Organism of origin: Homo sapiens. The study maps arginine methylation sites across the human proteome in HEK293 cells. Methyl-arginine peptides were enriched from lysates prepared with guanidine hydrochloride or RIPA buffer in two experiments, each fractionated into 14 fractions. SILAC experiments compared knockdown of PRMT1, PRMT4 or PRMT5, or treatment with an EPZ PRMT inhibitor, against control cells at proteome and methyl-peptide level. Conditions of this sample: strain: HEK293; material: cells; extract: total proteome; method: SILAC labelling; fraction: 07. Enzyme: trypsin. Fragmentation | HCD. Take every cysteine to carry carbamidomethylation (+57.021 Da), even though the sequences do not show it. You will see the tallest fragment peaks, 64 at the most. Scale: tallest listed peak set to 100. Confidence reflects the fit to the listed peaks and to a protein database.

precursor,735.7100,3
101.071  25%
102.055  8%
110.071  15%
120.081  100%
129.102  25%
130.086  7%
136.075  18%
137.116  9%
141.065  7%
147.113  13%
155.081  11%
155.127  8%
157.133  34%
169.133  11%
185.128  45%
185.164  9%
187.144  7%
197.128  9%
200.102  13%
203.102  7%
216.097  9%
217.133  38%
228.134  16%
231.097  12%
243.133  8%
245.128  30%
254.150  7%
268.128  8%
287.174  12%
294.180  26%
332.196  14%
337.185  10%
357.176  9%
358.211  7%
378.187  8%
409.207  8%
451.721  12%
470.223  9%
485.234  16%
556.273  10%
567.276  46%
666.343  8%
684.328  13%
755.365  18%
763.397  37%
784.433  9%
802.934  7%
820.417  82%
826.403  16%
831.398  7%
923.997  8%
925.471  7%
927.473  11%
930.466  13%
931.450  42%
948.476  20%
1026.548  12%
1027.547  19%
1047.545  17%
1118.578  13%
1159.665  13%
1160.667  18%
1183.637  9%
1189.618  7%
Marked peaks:
  101.071 Q immonium
  120.081 F immonium
  129.102 y1-18
  130.086 y1-17
  147.113 y1
  155.081 int. GP
  157.133 a2
  169.133 int. PV-28
  185.128 b2
  197.128 int. PV
  200.102 int. AQ
  217.133 int. FP-28
  228.134 int. VQ
  245.128 int. FP
  254.150 int. GPV
  294.180 y2
  332.196 b3
  357.176 int. PSTA
  358.211 int. LFP
  409.207 y3
  470.223 int. PVGTD
  567.276 y5
  666.343 y6
  763.397 y7
  820.417 y8
  930.466 y9-18
  931.450 y9-17
  948.476 y9
  1047.545 y10
  1118.578 y11
  1189.618 y12
Proposed peptide: ALFPSTAQ(+0.98)AQAAVQGPVGTDFK (uncertain, 50%); else ALFPSTAQAQ(+0.98)AAVQGPVGTDFK (uncertain, 40%); else ALFPSTAQAQAAVQGPVGTDFK picked at isotope +1 (outside chance, 5%)
Organism: Homo sapiens; Observed mass: 2204.108 Da